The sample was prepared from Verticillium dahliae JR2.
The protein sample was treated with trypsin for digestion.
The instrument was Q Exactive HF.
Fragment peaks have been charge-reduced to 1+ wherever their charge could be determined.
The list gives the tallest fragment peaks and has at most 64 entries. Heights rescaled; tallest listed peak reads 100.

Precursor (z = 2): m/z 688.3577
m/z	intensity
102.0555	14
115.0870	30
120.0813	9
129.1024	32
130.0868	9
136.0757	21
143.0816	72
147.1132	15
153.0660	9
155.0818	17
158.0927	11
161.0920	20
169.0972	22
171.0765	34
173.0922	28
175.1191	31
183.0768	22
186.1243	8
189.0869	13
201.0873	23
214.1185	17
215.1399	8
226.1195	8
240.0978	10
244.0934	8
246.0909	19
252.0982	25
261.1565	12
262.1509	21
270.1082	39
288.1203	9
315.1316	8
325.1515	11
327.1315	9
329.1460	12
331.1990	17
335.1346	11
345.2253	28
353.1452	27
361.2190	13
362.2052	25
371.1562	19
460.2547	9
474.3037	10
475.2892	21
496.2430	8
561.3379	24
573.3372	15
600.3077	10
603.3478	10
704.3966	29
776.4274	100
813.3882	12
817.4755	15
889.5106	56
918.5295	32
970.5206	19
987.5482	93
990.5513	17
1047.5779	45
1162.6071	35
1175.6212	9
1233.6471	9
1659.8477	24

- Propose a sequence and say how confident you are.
  AAADGTLSQSLVSR
Estimated confidence: 90%

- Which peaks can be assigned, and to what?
  - 115.0870: a2
- 143.0816: b2
- 158.0927: y1-NH3
- 175.1191: y1
- 186.1243: a3
- 214.1185: b3
- 244.0934: internal ADG
- 262.1509: y2
- 315.1316: internal AADG
- 329.1460: b4
- 361.2190: y3
- 474.3037: y4
- 561.3379: y5
- 776.4274: y7
- 889.5106: y8
- 990.5513: y9
- 1047.5779: y10
- 1162.6071: y11
- 1233.6471: y12

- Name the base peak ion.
  m/z 776.4274: y7, the last 7 residues (SQSLVSR), charge 1+.